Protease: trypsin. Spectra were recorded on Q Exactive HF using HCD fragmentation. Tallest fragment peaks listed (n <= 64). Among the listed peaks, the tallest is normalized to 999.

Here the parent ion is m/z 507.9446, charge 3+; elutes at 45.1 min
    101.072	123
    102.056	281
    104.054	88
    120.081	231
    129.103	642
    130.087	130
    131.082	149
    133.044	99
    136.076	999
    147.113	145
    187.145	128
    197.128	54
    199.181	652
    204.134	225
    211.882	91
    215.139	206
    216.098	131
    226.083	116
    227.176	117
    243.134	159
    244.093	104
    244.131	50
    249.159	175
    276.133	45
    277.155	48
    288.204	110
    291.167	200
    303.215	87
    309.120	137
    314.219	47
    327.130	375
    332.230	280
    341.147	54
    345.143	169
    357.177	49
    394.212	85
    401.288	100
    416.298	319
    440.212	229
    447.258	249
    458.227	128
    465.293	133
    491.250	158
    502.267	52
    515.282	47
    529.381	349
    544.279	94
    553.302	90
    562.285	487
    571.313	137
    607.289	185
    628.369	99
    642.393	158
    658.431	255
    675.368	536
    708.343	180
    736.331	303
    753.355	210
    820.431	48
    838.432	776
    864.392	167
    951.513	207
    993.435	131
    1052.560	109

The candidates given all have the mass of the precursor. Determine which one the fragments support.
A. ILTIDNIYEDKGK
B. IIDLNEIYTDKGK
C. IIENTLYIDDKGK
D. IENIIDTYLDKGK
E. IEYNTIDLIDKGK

C; IIENTLYIDDKGK.

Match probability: 99%
Interpreted peaks:
  102.056 immonium E
  129.103 y1-H2O
  130.087 y1-NH3
  136.076 immonium Y
  147.113 y1
  187.145 int. TL-CO
  197.128 int. TL-H2O
  199.181 a2
  204.134 y2
  215.139 int. TL
  216.098 int. NT
  226.083 int. EN-H2O
  227.176 b2
  243.134 int. IE
  244.093 int. EN
  244.131 int. DK
  249.159 int. LY-CO
  277.155 int. LY
  314.219 y3-H2O
  327.130 int. ENT-H2O
  332.230 y3
  345.143 int. ENT
  357.177 int. IEN
  447.258 y4
  458.227 int. IENT
  502.267 p-NH3(3+)
  544.279 y5-H2O
  553.302 b5-H2O
  562.285 y5
  571.313 b5
  675.368 y6
  820.431 y7-H2O
  838.432 y7
  951.513 y8
  1052.560 y9